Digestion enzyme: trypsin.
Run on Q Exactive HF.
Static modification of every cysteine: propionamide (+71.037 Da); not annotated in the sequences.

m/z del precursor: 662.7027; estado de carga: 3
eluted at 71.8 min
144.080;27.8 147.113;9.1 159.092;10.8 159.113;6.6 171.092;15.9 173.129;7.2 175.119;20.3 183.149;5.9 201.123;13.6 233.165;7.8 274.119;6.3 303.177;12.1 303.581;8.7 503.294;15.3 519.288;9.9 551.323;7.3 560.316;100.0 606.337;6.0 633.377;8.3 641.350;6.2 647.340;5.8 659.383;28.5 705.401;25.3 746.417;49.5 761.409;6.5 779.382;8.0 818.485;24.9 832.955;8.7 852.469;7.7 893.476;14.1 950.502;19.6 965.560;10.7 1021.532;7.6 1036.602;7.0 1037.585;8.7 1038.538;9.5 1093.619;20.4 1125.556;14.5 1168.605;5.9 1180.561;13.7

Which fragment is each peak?
173.129 = internal-SL-CO | 175.119 = y1 | 201.123 = internal-SL | 303.177 = y3 | 503.294 = y5 | 560.316 = y6 | 606.337 = b6 | 641.350 = y13 2+ | 659.383 = y7 | 705.401 = b7 | 746.417 = y8 | 818.485 = b8 | 893.476 = y9 | 950.502 = y10 | 965.560 = b9 | 1021.532 = y11 | 1036.602 = b10 | 1093.619 = b11 | 1168.605 = y12

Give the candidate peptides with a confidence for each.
{"IGAIHNVIFAGFSVGSLAGR": "almost certain"}